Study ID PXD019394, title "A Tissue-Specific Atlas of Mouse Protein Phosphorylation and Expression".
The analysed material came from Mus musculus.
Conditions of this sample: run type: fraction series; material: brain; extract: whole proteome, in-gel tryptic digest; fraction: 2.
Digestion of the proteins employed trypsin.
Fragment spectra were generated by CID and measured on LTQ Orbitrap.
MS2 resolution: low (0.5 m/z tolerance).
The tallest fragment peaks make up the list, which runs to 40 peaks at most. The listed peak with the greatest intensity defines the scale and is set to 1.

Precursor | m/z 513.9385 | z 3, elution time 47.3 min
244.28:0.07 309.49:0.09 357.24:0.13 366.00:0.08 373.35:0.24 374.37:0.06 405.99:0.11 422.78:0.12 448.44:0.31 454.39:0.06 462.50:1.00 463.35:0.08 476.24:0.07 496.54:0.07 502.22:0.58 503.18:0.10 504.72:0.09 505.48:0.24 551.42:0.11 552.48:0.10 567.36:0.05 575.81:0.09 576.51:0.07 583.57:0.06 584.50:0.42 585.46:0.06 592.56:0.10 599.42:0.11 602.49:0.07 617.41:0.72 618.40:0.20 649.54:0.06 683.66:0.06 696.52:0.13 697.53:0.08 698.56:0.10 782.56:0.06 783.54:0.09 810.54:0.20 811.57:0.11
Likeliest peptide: KLDPLENLDEPTR
Confidence: confident, 99%
Mods: none
Chemical formula: C66H110N18O24
Calculated mass: 1538.7940 Da
Bonds covered: 9 of 12
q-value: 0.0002
From protein: Zinc finger ZZ-type and EF-hand domain-containing protein 1 (Zzef1, Q5SSH7)
Taxon: Mus musculus
Stretches of unproven order: K1-D3, P11-T12
Fragment ions: 309.49 is y5 2+ | 366.00 is y6 2+ | 373.35 is y3 | 374.37 is y3 isotope | 405.99 is b7 2+ | 422.78 is y7 2+ | 454.39 is b4 | 462.50 is b8 2+ | 502.22 is y4 | 503.18 is y4 isotope | 567.36 is b5 | 583.57 is y10-H2O 2+ | 584.50 is b10 2+ | 592.56 is y10 2+ | 599.42 is y5-H2O | 617.41 is y5 | 618.40 is y5 isotope | 683.66 is b12 2+ | 696.52 is b6 | 810.54 is b7 | 811.57 is b7 isotope